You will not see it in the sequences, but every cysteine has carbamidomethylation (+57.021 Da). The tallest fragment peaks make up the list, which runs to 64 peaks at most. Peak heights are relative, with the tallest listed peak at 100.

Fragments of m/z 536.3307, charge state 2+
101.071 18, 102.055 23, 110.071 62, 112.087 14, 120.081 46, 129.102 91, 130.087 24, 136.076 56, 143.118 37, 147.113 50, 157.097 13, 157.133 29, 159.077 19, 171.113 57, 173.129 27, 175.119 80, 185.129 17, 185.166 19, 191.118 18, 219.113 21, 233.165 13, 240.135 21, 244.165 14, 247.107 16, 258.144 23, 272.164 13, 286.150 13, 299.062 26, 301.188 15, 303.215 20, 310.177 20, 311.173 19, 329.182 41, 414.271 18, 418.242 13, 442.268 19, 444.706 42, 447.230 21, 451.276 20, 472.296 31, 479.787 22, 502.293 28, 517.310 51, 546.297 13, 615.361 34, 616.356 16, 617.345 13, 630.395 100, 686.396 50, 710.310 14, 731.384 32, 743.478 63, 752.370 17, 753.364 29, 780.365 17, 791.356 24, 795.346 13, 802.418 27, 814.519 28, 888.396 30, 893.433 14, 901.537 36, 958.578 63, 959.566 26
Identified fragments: y1 = 147.113, y2 = 303.215, y3 = 418.242, y4 = 517.310, y5 = 630.395, y6 = 743.478, y7 = 814.519, y8 = 901.537, y8(2+) = 451.276, y9 = 958.578, y9(2+) = 479.787, b2 = 171.113, b3 = 258.144, b4 = 329.182, b5 = 442.268, y1-H2O = 129.102, y1-NH3 = 130.087, b3-H2O = 240.135, b4-H2O = 311.173, a2 = 143.118, a4 = 301.188, a5 = 414.271, immonium R-NH3 = 112.087
Interpretation: IGSALLVDRK
Probability: 99%
Mods: none
Calculated mass: 1070.6448 Da
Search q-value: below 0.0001
Measured neutral mass: 1070.647 Da
Order not fixed by the main ion series: none

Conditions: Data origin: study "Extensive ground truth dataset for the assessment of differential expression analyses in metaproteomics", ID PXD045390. Proteins were subjected to digestion with trypsin. Mass spectrometer Orbitrap Exploris 480, fragmentation HCD.